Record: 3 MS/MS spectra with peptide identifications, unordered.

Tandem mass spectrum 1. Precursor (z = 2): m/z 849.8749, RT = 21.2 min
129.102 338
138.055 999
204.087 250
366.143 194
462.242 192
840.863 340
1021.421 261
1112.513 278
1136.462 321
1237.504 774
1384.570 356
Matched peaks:
m/z 1021.42: y8
m/z 1136.46: y9
m/z 1237.50: y10
m/z 1384.57: y11
m/z 462.24: b4
m/z 840.86: parent-18^2
First choice: EGKFTDSENVC[+57.0215]QER - 90%
Modified residues: carbamidomethylation on C11
Calculated mass: 1697.7315 Da
Cleavages seen: 4 of 13
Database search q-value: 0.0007

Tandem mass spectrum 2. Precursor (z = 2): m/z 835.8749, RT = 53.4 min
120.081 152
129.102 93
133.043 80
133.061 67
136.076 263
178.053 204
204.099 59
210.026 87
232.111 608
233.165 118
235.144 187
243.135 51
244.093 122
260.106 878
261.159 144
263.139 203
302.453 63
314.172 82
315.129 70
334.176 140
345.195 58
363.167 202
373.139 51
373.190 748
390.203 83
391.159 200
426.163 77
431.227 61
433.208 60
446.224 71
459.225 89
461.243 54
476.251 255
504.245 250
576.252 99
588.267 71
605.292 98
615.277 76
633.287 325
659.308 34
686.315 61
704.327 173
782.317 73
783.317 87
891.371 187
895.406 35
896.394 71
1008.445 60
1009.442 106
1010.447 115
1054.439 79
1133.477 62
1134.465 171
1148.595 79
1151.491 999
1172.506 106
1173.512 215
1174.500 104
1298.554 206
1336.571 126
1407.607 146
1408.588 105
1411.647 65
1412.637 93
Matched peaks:
m/z 261.16: y2
m/z 891.37: y9
m/z 1151.49: y11
m/z 576.25: y11^2
m/z 1298.55: y12
m/z 1411.65: y13
m/z 260.11: b2
m/z 373.19: b3
m/z 1054.44: b9
m/z 129.10: y1-18
m/z 1134.47: y11-17
m/z 1336.57: b12-17
m/z 133.04: a1
m/z 232.11: a2
m/z 345.20: a3
m/z 120.08: imm(F)
m/z 136.08: imm(Y)
First choice: C[+57.0215]VLFPYGGC[+57.0215]QGNGNK - 90%
Modified residues: carbamidomethylation on C1 and carbamidomethylation on C9
Calculated mass: 1669.7341 Da
Cleavages seen: 6 of 14
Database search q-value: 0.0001

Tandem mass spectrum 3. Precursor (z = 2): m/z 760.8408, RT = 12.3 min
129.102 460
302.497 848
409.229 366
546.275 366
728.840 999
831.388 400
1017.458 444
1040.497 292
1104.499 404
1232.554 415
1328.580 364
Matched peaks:
m/z 409.23: y3
m/z 831.39: y7
m/z 1017.46: y8
m/z 1104.50: y9
m/z 1232.55: y10
m/z 1040.50: y9-64
m/z 1328.58: y11-64
m/z 728.84: parent-64^2
First choice: KC[+57.0215]QSWSSM[+15.9949]TPHR - 90%
Modified residues: carbamidomethylation on C2 and oxidation on M8
Calculated mass: 1519.6660 Da
Cleavages seen: 5 of 11
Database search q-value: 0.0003

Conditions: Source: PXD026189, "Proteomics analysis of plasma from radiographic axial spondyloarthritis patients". The sample under study is from Homo sapiens. Plasma depleted of six abundant proteins (Hu6 affinity cartridge), short SDS-PAGE migration, single band excised, trypsin digestion, label-free LC-MS/MS on Q Exactive HF. Digestion protease: trypsin. Mass spectrometer used: Q Exactive HF.